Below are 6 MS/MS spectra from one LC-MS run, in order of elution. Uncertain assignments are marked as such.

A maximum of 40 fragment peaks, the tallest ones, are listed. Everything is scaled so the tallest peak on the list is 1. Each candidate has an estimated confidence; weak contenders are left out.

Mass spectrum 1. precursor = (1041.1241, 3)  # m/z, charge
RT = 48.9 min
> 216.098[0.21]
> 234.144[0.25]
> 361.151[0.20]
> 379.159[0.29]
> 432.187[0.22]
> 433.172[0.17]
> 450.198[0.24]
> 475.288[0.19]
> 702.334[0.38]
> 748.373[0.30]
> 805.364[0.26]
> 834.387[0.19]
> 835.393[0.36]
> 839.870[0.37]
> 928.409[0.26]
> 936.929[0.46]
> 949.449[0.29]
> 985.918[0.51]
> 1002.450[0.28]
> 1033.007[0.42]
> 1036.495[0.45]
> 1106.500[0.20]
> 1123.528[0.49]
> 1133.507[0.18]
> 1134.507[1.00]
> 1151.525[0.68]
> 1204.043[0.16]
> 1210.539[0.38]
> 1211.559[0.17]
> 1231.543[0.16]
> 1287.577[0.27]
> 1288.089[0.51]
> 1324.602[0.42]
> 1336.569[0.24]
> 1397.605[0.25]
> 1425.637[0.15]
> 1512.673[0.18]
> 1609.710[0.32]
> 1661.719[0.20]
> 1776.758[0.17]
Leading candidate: QSYAPAPHPMAPPS[+79.9663]PSTNSSSNSSGEQLSK - near certain, 98%
Modified residues: phosphorylation on S14
Bond coverage: 16 of 29
Peaks accounted for:
> 216.098[0.21] [b2]
> 234.144[0.25] [y2]
> 361.151[0.20] [b3-H2O]
> 379.159[0.29] [b3]
> 432.187[0.22] [b4-H2O]
> 433.172[0.17] [b4-NH3]
> 450.198[0.24] [b4]
> 475.288[0.19] [y4]
> 702.334[0.38] [none]
> 748.373[0.30] [y7]
> 805.364[0.26] [y16++]
> 834.387[0.19] [b8-H2O]
> 835.393[0.36] [none]
> 839.870[0.37] [b16-H2O++]
> 928.409[0.26] [none]
> 936.929[0.46] [y19-H3PO4++]
> 949.449[0.29] [b9]
> 985.918[0.51] [y19++]
> 1002.450[0.28] [none]
> 1033.007[0.42] [none]
> 1036.495[0.45] [y10]
> 1106.500[0.20] [y11-NH3]
> 1123.528[0.49] [y11]
> 1133.507[0.18] [b11-H2O]
> 1134.507[1.00] [b11-NH3]
> 1151.525[0.68] [b11]
> 1204.043[0.16] [none]
> 1210.539[0.38] [y12]
> 1211.559[0.17] [none]
> 1231.543[0.16] [b12-NH3]
> 1287.577[0.27] [y26-H3PO4++]
> 1288.089[0.51] [y26-H3PO4++ isotope]
> 1324.602[0.42] [y13]
> 1336.569[0.24] [y26++]
> 1397.605[0.25] [none]
> 1425.637[0.15] [y14]
> 1512.673[0.18] [y15]
> 1609.710[0.32] [b15]
> 1661.719[0.20] [none]
> 1776.758[0.17] [y17]

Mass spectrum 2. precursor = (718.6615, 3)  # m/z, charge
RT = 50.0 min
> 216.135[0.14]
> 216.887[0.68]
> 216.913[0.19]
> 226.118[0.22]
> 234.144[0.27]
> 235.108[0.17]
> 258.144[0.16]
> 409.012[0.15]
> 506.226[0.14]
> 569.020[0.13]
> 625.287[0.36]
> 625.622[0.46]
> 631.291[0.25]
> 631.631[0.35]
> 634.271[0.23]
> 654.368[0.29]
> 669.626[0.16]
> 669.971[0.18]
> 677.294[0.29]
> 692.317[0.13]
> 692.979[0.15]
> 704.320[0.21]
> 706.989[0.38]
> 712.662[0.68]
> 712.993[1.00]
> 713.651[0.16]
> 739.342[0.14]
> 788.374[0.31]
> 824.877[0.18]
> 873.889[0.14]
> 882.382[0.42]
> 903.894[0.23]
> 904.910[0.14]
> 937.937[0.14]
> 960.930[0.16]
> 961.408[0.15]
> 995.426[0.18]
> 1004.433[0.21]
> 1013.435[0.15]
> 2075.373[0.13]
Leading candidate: FDKDGNPLPPLETNTENSK plus a calcium ion in place of two protons (+37.947 Da), site not determined - toss-up, 40%
Peaks accounted for:
> 216.135[0.14] [y2-H2O]
> 216.887[0.68] [none]
> 216.913[0.19] [none]
> 226.118[0.22] [none]
> 234.144[0.27] [y2]
> 235.108[0.17] [a2]
> 258.144[0.16] [none]
> 409.012[0.15] [none]
> 506.226[0.14] [b4]
> 569.020[0.13] [none]
> 625.287[0.36] [none]
> 625.622[0.46] [none]
> 631.291[0.25] [y17+++]
> 631.631[0.35] [y17+++ isotope]
> 634.271[0.23] [y11++]
> 654.368[0.29] [none]
> 669.626[0.16] [none]
> 669.971[0.18] [none]
> 677.294[0.29] [b6]
> 692.317[0.13] [y6]
> 692.979[0.15] [none]
> 704.320[0.21] [none]
> 706.989[0.38] [none]
> 712.662[0.68] [p-H2O+++]
> 712.993[1.00] [p-NH3+++]
> 713.651[0.16] [none]
> 739.342[0.14] [y13++]
> 788.374[0.31] [none]
> 824.877[0.18] [y15++]
> 873.889[0.14] [y16-NH3++]
> 882.382[0.42] [y16++]
> 903.894[0.23] [b16++]
> 904.910[0.14] [none]
> 937.937[0.14] [y17-NH3++]
> 960.930[0.16] [b17++]
> 961.408[0.15] [none]
> 995.426[0.18] [b18-H2O++]
> 1004.433[0.21] [b18++]
> 1013.435[0.15] [none]
> 2075.373[0.13] [none]

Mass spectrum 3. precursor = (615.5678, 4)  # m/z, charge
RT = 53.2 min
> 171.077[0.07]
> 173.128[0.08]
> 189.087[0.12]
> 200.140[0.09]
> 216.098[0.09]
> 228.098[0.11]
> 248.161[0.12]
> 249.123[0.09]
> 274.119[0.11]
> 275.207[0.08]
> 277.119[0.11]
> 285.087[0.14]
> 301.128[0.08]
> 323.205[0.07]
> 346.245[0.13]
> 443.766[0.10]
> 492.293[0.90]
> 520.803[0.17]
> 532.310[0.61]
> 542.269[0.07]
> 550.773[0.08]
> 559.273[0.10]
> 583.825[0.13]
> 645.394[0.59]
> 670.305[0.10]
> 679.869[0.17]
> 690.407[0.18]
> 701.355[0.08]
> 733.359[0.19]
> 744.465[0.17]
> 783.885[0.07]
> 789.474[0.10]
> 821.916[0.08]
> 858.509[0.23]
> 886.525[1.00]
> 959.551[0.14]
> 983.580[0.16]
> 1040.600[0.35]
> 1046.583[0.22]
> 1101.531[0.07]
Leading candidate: N[-17.0265]GFIQSLKDDPSQSTNVLGEAKK - long shot, 30%; else NGFIQ[-17.0265]SLKDDPSQSTNVLGEAKK - long shot, 5%
The doubt is over which residue is modified.
Peaks accounted for (best match):
> 171.077[0.07] [none]
> 173.128[0.08] [none]
> 189.087[0.12] [none]
> 200.140[0.09] [none]
> 216.098[0.09] [none]
> 228.098[0.11] [none]
> 248.161[0.12] [none]
> 249.123[0.09] [none]
> 274.119[0.11] [a3]
> 275.207[0.08] [y2]
> 277.119[0.11] [none]
> 285.087[0.14] [b3-NH3]
> 301.128[0.08] [none]
> 323.205[0.07] [y6++]
> 346.245[0.13] [y3]
> 443.766[0.10] [none]
> 492.293[0.90] [none]
> 520.803[0.17] [none]
> 532.310[0.61] [y5]
> 542.269[0.07] [none]
> 550.773[0.08] [none]
> 559.273[0.10] [none]
> 583.825[0.13] [none]
> 645.394[0.59] [y6]
> 670.305[0.10] [none]
> 679.869[0.17] [y13++]
> 690.407[0.18] [none]
> 701.355[0.08] [none]
> 733.359[0.19] [none]
> 744.465[0.17] [y7]
> 783.885[0.07] [none]
> 789.474[0.10] [none]
> 821.916[0.08] [none]
> 858.509[0.23] [y8]
> 886.525[1.00] [none]
> 959.551[0.14] [y9]
> 983.580[0.16] [none]
> 1040.600[0.35] [none]
> 1046.583[0.22] [y10]
> 1101.531[0.07] [b10]

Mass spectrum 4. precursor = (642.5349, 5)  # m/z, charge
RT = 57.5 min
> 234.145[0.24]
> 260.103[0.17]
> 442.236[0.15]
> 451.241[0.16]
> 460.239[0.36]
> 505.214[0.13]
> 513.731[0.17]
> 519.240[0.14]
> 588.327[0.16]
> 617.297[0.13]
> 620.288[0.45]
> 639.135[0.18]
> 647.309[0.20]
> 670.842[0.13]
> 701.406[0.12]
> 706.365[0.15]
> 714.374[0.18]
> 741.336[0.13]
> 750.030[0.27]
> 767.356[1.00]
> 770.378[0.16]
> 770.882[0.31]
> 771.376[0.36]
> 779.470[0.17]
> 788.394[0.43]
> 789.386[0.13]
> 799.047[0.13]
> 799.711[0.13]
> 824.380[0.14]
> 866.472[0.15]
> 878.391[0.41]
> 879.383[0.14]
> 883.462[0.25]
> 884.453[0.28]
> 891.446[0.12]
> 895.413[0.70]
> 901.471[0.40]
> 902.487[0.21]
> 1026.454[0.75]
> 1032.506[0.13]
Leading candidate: KDRKP[+15.9949]LQEDDVAEIQHAEEFLIKPESK - long shot, 30%
Peaks accounted for:
> 234.145[0.24] [y2]
> 260.103[0.17] [none]
> 442.236[0.15] [y4-H2O]
> 451.241[0.16] [none]
> 460.239[0.36] [y4]
> 505.214[0.13] [none]
> 513.731[0.17] [none]
> 519.240[0.14] [internal-EEFL]
> 588.327[0.16] [y5]
> 617.297[0.13] [none]
> 620.288[0.45] [none]
> 639.135[0.18] [p-NH3^5]
> 647.309[0.20] [none]
> 670.842[0.13] [b11++]
> 701.406[0.12] [y6]
> 706.365[0.15] [b12++]
> 714.374[0.18] [y12++]
> 741.336[0.13] [none]
> 750.030[0.27] [b19+++]
> 767.356[1.00] [none]
> 770.378[0.16] [none]
> 770.882[0.31] [b13++]
> 771.376[0.36] [none]
> 779.470[0.17] [none]
> 788.394[0.43] [none]
> 789.386[0.13] [none]
> 799.047[0.13] [b20+++]
> 799.711[0.13] [none]
> 824.380[0.14] [none]
> 866.472[0.15] [none]
> 878.391[0.41] [none]
> 879.383[0.14] [none]
> 883.462[0.25] [none]
> 884.453[0.28] [none]
> 891.446[0.12] [b15++]
> 895.413[0.70] [none]
> 901.471[0.40] [none]
> 902.487[0.21] [none]
> 1026.454[0.75] [none]
> 1032.506[0.13] [none]

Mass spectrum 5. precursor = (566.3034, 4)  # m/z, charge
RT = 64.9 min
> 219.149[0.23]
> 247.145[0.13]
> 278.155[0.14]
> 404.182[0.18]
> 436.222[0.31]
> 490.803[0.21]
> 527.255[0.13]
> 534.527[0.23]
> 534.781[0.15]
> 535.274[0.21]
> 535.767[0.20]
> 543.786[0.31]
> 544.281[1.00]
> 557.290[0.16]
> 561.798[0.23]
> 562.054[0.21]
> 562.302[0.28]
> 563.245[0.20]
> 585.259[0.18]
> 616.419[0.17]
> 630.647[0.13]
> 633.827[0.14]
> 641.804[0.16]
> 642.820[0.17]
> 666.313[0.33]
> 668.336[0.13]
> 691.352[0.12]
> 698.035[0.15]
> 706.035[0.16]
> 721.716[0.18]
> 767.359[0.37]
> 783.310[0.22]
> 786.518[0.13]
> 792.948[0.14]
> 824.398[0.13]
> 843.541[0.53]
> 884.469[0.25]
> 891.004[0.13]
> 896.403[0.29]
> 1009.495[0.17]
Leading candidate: unassigned

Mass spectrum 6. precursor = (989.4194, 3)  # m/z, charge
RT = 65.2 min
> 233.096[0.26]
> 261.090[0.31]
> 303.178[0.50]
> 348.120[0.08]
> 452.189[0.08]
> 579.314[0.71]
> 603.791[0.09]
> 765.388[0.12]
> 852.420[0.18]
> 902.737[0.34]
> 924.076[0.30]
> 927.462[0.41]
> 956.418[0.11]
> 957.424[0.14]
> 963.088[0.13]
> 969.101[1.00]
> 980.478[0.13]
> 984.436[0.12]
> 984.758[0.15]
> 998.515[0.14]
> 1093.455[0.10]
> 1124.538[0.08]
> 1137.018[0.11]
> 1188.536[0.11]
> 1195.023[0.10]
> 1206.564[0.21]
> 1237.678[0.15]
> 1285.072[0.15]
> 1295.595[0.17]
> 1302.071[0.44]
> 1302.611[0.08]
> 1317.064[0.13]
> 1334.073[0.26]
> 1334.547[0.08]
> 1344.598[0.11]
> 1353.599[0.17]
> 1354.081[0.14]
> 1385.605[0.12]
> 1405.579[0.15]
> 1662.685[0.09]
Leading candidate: MESTEENEDRLATSS[+79.9663]PEQSWPSTFK - toss-up, 60%; else MESTEENEDRLATS[+79.9663]SPEQSWPSTFK - long shot, 20%; else MESTEENEDRLAT[+79.9663]SSPEQSWPSTFK - long shot, 5%
The doubt is over which residue is modified.
Peaks accounted for (best match):
> 233.096[0.26] [a2]
> 261.090[0.31] [b2]
> 303.178[0.50] [none]
> 348.120[0.08] [b3]
> 452.189[0.08] [none]
> 579.314[0.71] [y5]
> 603.791[0.09] [y10++]
> 765.388[0.12] [y6]
> 852.420[0.18] [y7]
> 902.737[0.34] [none]
> 924.076[0.30] [none]
> 927.462[0.41] [none]
> 956.418[0.11] [none]
> 957.424[0.14] [none]
> 963.088[0.13] [none]
> 969.101[1.00] [none]
> 980.478[0.13] [y8]
> 984.436[0.12] [none]
> 984.758[0.15] [none]
> 998.515[0.14] [none]
> 1093.455[0.10] [none]
> 1124.538[0.08] [none]
> 1137.018[0.11] [none]
> 1188.536[0.11] [none]
> 1195.023[0.10] [y20++]
> 1206.564[0.21] [y10]
> 1237.678[0.15] [none]
> 1285.072[0.15] [none]
> 1295.595[0.17] [none]
> 1302.071[0.44] [none]
> 1302.611[0.08] [none]
> 1317.064[0.13] [none]
> 1334.073[0.26] [none]
> 1334.547[0.08] [b11]
> 1344.598[0.11] [none]
> 1353.599[0.17] [none]
> 1354.081[0.14] [none]
> 1385.605[0.12] [none]
> 1405.579[0.15] [b12]
> 1662.685[0.09] [b15-H3PO4]

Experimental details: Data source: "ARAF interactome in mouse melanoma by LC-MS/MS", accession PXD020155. Source species: Mus musculus. The study asks which proteins bind ARAF in NRAS-mutated mouse melanoma cells. Endogenous ARAF was immunoprecipitated from ARAF-only cells (BRAF and CRAF double knockout, 5 replicates) and from control cells with shRNA knockdown of ARAF (4 replicates). The immune complexes were compared by label-free quantitative LC-MS/MS. Conditions of this sample: strain: NRAS-mutated mouse melanoma cells; material: cultured melanoma cells; medium: HAM F-12 with 10% fetal bovine serum; extract: anti-ARAF immunoprecipitation, on-bead tryptic digest. Digest: trypsin. The instrument in this experiment was Q Exactive HF-X; ions were fragmented by HCD.